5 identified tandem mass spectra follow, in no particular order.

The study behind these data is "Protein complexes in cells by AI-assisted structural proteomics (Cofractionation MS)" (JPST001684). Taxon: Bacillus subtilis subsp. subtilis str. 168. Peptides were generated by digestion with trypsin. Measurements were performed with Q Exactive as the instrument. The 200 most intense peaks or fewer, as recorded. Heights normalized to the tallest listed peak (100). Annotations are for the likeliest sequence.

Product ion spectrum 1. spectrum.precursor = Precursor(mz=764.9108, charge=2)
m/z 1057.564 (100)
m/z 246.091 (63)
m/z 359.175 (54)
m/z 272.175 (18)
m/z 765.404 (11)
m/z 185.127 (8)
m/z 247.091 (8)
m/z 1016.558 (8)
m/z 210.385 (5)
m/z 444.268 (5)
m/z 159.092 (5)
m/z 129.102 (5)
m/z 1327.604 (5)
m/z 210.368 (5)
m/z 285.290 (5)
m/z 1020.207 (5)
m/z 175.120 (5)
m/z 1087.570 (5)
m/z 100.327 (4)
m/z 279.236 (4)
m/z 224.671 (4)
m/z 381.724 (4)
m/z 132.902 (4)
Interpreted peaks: y_1 (175.120), y_9 (1057.564), b_2 (246.091), b_3 (359.175)
Call: MNLIPTVIEQTNR
Estimated probability: 90%
Also possible: none in contention
Formula: C65H113N19O21S; Theoretical neutral mass: 1527.8079 Da; Matched intensity: 65%

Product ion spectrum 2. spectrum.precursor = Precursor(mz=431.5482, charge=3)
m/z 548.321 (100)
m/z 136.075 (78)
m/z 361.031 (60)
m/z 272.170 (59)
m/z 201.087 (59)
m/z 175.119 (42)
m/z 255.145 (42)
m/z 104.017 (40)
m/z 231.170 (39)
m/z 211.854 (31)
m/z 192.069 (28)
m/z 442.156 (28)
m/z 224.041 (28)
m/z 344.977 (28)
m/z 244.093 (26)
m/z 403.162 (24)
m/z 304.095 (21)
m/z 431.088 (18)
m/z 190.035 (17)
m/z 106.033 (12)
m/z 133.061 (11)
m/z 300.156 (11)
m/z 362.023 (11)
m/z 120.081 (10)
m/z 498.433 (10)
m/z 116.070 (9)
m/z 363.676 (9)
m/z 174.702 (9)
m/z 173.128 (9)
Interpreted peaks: y_1 (175.119), y_2 (272.170), y_4 (548.321), b_2 (244.093), y_2-NH3 (255.145), internal C[+71.0371]E (304.095), internal C[+71.0371]EV (403.162), immonium Y (136.075)
Call: DQC[+71.0371]EVVYLPR
Estimated probability: 90%
Also possible: none in contention

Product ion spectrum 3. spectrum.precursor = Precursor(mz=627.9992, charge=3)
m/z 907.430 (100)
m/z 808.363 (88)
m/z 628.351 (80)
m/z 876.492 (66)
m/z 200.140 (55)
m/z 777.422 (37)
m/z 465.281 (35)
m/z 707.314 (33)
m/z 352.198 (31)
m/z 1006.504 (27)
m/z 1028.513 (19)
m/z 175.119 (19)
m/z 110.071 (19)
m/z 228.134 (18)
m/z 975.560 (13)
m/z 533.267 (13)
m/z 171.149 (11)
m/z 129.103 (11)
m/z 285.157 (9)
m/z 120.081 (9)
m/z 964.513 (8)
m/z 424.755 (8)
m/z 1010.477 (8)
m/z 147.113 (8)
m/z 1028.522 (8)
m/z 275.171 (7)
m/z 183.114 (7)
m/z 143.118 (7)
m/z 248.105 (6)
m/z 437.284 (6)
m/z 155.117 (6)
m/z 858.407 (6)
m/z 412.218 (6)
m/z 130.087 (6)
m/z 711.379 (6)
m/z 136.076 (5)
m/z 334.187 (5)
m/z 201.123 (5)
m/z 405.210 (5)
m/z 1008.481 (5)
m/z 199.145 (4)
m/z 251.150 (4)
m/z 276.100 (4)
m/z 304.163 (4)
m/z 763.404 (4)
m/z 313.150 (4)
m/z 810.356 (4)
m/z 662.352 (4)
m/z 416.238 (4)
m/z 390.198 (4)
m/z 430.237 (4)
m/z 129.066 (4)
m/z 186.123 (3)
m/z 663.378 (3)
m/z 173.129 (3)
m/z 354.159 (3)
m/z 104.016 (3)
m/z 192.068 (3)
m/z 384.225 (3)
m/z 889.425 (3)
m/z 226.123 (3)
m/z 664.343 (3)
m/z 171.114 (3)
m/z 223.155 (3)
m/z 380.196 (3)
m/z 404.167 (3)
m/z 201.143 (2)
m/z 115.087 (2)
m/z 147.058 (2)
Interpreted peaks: y_1 (175.119), y_2 (304.163), y_3 (405.210), y_4 (533.267), y_5 (707.314), y_5(2+) (354.159), y_6 (808.363), y_7 (907.430), y_8 (1006.504), b_3 (352.198), b_4 (465.281), b_6 (663.378), b_7 (777.422), b_8 (876.492), b_9 (975.560), y_7-H2O (889.425), b_3-H2O (334.187), b_8-NH3(2+) (430.237), a_4 (437.284), internal VV-CO (171.149), internal VT-CO (173.129), internal VT-H2O (183.114), internal VV (199.145), internal VT (201.123), internal HL-CO (223.155), internal TC[+71.0371]-CO (248.105), internal HL (251.150), internal TC[+71.0371] (276.100), internal PTN (313.150), internal PTNV (412.218), immonium H (110.071)
Call: ITHLPTNVVVTC[+71.0371]QTER
Estimated probability: 90%
Also possible: none in contention

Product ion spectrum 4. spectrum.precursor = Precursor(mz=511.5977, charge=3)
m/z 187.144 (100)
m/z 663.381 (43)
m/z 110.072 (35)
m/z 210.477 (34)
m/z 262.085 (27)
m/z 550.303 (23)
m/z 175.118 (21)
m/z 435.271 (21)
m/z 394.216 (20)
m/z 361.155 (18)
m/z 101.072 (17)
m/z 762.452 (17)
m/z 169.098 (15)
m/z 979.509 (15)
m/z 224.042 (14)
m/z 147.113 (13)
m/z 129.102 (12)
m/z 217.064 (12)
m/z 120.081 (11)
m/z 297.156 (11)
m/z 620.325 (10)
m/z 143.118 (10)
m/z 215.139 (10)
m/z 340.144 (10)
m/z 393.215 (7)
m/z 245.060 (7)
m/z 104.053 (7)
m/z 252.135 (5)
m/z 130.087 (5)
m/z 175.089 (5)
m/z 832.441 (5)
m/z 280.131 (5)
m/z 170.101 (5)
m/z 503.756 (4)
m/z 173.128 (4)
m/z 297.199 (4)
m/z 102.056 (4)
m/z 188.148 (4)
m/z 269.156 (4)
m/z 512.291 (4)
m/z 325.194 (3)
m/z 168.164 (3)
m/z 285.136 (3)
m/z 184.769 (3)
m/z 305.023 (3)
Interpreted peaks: y_1 (147.113), y_7 (832.441), y_8 (979.509), b_2 (215.139), y_1-H2O (129.102), y_1-NH3 (130.087), a_2 (187.144), internal AMH (340.144), immonium E (102.056), immonium M (104.053), immonium H (110.072), immonium F (120.081), a_2 M+1 (188.148)
Call: TLAMHFESLENLK
Estimated probability: 90%
Also possible: none in contention
Formula: C68H109N17O21S; Theoretical neutral mass: 1531.7705 Da; Matched intensity: 38%

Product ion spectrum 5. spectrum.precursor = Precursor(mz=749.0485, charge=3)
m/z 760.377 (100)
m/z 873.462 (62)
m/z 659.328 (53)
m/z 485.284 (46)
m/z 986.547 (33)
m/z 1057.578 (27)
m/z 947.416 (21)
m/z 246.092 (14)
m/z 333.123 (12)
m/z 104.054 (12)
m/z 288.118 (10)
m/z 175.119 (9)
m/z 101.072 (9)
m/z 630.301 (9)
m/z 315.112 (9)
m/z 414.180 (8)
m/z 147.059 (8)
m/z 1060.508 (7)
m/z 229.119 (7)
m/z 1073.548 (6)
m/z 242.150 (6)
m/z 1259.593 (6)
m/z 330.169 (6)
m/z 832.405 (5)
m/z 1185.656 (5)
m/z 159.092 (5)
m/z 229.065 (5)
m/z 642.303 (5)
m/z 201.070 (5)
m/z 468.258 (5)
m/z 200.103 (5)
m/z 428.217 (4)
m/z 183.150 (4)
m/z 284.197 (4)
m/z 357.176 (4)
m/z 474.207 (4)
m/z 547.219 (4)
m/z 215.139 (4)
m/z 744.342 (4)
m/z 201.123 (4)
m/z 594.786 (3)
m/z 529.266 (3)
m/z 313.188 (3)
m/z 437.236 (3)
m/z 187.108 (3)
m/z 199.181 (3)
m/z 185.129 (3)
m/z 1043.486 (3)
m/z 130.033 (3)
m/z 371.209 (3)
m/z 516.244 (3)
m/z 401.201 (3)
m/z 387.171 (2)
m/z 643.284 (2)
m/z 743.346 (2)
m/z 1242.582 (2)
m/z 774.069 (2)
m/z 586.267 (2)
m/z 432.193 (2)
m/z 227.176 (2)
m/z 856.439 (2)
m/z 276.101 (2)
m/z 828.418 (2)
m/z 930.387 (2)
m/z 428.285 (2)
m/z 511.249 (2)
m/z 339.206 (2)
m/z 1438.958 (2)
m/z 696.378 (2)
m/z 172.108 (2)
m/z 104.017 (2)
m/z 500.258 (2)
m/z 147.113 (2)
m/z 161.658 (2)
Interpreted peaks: y_1 (175.119), y_4 (485.284), y_5 (659.328), y_5(2+) (330.169), y_6 (760.377), y_7 (873.462), y_7(2+) (437.236), y_8 (986.547), y_9 (1057.578), b_2 (246.092), b_3 (333.123), b_4 (432.193), b_5 (547.219), b_9 (947.416), b_10 (1060.508), b_12 (1259.593), y_3-NH3 (371.209), y_4-NH3 (468.258), y_7-NH3 (856.439), b_2-NH3 (229.065), b_3-H2O (315.112), b_4-H2O (414.180), b_7-H2O (743.346), b_9-NH3 (930.387), internal QA-CO (172.108), internal AL (185.129), internal SV (187.108), internal LL-CO (199.181), internal QA (200.103), internal DL-CO (201.123), internal LT (215.139), internal LL (227.176), internal DL (229.119), internal LQ (242.150), internal TC[+71.0371] (276.101), internal TAD (288.118), internal LQA (313.188), internal DLQ (357.176), internal DLTA (401.201), internal ADLQ (428.217), immonium Q (101.072), immonium M (104.054)
Call: MNSVDLTADLQALLTC[+71.0371]PNVR
Estimated probability: 90%
Also possible: none in contention